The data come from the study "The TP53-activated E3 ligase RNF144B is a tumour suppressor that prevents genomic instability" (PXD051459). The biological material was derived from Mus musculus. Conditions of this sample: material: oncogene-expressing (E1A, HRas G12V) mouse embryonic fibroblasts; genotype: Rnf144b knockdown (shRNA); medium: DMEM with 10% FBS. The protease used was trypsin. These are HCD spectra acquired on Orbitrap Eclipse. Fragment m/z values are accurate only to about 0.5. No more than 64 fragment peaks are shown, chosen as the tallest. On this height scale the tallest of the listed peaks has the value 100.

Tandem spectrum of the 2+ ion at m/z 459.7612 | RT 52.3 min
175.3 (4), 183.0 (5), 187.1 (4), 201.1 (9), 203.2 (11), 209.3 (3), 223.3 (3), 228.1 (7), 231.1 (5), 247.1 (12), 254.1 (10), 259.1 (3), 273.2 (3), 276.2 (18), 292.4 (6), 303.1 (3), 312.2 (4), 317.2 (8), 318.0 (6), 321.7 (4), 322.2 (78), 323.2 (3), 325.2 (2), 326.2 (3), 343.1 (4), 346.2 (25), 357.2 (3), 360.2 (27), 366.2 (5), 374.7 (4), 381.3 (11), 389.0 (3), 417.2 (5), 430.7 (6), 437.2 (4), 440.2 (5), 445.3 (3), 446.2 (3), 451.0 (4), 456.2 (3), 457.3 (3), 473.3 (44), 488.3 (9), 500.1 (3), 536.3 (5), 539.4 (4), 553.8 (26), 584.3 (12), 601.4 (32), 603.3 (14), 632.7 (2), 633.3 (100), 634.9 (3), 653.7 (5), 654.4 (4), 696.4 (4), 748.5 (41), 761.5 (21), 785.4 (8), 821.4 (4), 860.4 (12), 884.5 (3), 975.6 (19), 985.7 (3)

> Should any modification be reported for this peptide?
No modifications to list.

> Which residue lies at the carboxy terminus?
Arginine [R].

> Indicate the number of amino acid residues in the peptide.
It has 8 residues.

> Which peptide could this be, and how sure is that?
GLFQIGQR (0.99)

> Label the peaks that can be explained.
175.3 is y1 | 303.1 is y2 | 343.1 is y3-NH3 | 360.2 is y3 | 446.2 is b4 | 456.2 is y4-NH3 | 473.3 is y4 | 584.3 is y5-NH3 | 601.4 is y5 | 748.5 is y6